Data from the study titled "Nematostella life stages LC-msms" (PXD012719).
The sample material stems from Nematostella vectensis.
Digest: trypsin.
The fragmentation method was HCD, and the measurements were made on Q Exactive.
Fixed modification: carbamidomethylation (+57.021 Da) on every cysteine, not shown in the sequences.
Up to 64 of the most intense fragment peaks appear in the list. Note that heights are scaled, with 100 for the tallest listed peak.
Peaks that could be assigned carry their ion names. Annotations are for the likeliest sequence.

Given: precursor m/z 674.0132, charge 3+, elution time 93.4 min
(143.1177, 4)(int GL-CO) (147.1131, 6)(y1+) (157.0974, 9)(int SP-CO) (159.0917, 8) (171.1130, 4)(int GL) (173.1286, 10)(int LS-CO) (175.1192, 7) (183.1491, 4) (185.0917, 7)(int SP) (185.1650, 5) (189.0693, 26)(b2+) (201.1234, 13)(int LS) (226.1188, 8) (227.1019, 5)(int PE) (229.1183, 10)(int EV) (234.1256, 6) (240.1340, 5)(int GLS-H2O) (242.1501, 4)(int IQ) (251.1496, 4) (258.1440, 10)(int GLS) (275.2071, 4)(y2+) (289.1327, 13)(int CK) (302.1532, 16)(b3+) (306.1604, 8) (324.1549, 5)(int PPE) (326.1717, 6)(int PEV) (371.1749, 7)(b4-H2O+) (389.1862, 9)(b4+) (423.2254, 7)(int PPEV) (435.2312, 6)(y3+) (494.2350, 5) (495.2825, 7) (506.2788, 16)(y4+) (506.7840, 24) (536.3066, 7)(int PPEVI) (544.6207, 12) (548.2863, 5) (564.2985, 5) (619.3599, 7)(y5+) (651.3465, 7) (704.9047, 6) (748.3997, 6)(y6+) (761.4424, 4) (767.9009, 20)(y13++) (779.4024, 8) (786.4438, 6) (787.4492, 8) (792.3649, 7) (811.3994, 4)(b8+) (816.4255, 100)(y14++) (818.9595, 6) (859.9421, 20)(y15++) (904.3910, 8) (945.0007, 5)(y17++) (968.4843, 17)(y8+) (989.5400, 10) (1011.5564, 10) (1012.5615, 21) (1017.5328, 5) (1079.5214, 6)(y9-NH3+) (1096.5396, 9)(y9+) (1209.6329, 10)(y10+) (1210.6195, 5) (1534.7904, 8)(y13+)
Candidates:
1. MGLSPPEVIQGYELACKK | almost certain, 99%
Modified residues: only the fixed ones
Monoisotopic mass: 2019.0169 Da
Mass error: +0.4 ppm
Share of listed intensity explained: 66%
Backbone bonds with an ion: 14 of 17
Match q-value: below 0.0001
Protein: T-complex protein 1 subunit theta (NEMVEDRAFT_v1g244189, A7SBU6)
Location: 120-137
Neutral mass: 2019.018 Da
Order taken from the database: P6-V8, G11-Y12